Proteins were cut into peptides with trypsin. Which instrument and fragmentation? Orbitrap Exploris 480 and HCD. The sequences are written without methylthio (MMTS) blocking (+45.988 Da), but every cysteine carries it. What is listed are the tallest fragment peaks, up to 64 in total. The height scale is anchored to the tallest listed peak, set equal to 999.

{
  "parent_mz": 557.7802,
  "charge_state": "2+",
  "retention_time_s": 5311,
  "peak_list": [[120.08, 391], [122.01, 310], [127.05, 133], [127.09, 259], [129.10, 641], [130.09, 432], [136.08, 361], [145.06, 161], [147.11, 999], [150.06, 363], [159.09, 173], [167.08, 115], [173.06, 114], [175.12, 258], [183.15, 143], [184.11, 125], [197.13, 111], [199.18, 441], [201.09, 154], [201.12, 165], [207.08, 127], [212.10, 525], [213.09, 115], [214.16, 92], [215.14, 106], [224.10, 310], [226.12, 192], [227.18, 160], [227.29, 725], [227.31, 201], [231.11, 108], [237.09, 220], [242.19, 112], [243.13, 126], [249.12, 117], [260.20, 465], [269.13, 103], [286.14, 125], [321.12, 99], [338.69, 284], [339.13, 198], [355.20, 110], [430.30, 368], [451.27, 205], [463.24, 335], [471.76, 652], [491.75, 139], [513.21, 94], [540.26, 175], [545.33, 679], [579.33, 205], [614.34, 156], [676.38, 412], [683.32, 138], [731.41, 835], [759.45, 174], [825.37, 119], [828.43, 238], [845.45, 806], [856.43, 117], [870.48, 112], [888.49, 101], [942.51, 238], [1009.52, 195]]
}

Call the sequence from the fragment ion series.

Neutral mass 1113.546 Da (precursor m/z 557.7802, 2+).

y series (read from the C-terminus; start 19.018, water plus a proton):
y1 147.11: +128.09 = K
y2 260.20: +113.09 = L/I
y4 430.30: +170.10 = possibly A + V, or G + L/I
y5 545.33: +115.03 = D
y6 731.41: +186.08 = W
y7 845.45: +114.04 = N
y8 942.51: +97.06 = P
Step from the last y ion to MH+: 172.04 = possibly D + G

Result: (172.04 Da)PNWD(170.10 Da)LK, incomplete where a mass is shown. L = Leu or Ile.

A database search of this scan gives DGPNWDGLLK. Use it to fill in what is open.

Gap 172.04 -> DG (172.048)
Gap 170.10 -> GL (170.106)
Peptide mass: 1113.545 Da (calculated).

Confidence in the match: very strong
Assigned peaks: 147.11 y1 +K, 260.20 y2 +L, 430.30 y4 +GL, 545.33 y5 +D, 731.41 y6 +W, 845.45 y7 +N, 942.51 y8 +P, 471.76 y8^2, 173.06 b2 +DG, 129.10 y1-18, 130.09 y1-17, 242.19 y2-18, 828.43 y7-17, 463.24 y8-17^2, 491.75 y9-17^2, 145.06 a2, 269.13 GPN internal, 286.14 DGL internal, 513.21 PNWD internal, 683.32 PNWDGL internal, 159.09 immonium W